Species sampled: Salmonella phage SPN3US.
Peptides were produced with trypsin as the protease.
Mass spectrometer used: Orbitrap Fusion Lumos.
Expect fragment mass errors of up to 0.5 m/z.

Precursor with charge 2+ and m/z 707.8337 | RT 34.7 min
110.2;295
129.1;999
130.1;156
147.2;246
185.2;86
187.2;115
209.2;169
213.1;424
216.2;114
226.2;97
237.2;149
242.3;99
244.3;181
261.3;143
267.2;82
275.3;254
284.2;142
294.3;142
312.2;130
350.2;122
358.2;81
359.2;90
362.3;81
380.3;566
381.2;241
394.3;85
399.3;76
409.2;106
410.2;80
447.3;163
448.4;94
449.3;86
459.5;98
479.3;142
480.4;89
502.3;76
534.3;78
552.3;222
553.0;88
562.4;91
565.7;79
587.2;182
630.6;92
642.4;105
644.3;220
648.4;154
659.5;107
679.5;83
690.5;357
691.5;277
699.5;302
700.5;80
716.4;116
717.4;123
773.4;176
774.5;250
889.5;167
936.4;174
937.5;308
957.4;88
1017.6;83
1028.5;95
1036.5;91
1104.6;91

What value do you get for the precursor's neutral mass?
1413.653 Da, which is the difference m/z − 1.00728 multiplied by 2.

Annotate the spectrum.
imm H at 110.2, y1-H2O at 129.1, y1 at 147.2, y2-NH3 at 244.3, y2 at 261.3, b3-H2O at 362.3, b3 at 380.3, y4 at 447.3, b4 at 479.3, y5 at 562.4, b5 at 642.4, y7 at 716.4, y8 at 773.4, y9 at 936.4

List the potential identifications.
LEHVYGPGDGENK (99%)

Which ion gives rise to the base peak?
At m/z 129.1: y1-H2O, corresponding to the last residue (K), charge 1+ after loss of water.

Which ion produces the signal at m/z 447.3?
At m/z 447.3 the ion is y4, which denotes the last 4 residues (GENK), charge 1+.